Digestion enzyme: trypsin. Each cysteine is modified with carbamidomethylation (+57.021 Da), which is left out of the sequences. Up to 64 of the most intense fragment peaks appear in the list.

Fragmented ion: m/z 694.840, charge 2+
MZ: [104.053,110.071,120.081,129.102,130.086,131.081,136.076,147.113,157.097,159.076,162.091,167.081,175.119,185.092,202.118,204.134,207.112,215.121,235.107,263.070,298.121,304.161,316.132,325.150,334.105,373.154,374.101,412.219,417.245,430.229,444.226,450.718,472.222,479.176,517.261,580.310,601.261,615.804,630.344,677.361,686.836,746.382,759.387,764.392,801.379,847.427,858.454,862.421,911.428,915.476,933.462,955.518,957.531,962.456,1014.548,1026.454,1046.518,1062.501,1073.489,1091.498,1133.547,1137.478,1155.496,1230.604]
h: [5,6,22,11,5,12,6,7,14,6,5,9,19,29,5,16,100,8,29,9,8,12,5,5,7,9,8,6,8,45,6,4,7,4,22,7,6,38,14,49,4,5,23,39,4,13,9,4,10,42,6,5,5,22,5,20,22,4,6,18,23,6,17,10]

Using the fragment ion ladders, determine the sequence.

Precursor: m/z 694.840; charge: 2+; neutral mass: 1387.665 Da.

y series, C-terminal end first, starting from the mass of water plus a proton (19.018):
y1 147.113: +128.095 = K
y2 204.134: +57.021 = G
y4 430.229: +226.095 = a gap that could be E + P
y5 517.261: +87.032 = S
y6 630.344: +113.083 = L/I
y7 759.387: +129.043 = E
y8 858.454: +99.067 = V
y9 915.476: +57.022 = G
y10 1046.518: +131.042 = M
y11 1133.547: +87.029 = S
y12 1230.604: +97.057 = P
From the last y ion up to MH+: 158.07 = a gap that could be A + S, or G + T

That gives <gap 158.07>PSMGVELS<gap 226.095>GK; these steps do not settle the rest. L = Leu or Ile.

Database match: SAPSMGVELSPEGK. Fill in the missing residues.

- SA: calculated 158.069, observed 158.07
- PE: calculated 226.095, observed 226.095
Calculated mass 1387.665 Da; observed 1387.665 Da.

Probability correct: 99%
Peak assignments:
104.053 → immonium M
129.102 → y1-H2O
130.086 → y1-NH3
131.081 → a2
147.113 → y1
159.076 → b2
204.134 → y2
298.121 → internal PSM-H2O
316.132 → internal PSM
325.150 → b4-H2O
373.154 → internal PSMG
412.219 → y4-H2O
430.229 → y4
472.222 → internal PSMGV
517.261 → y5
601.261 → internal PSMGVE
615.804 → y12++
630.344 → y6
759.387 → y7
858.454 → y8
915.476 → y9
1046.518 → y10
1133.547 → y11
1230.604 → y12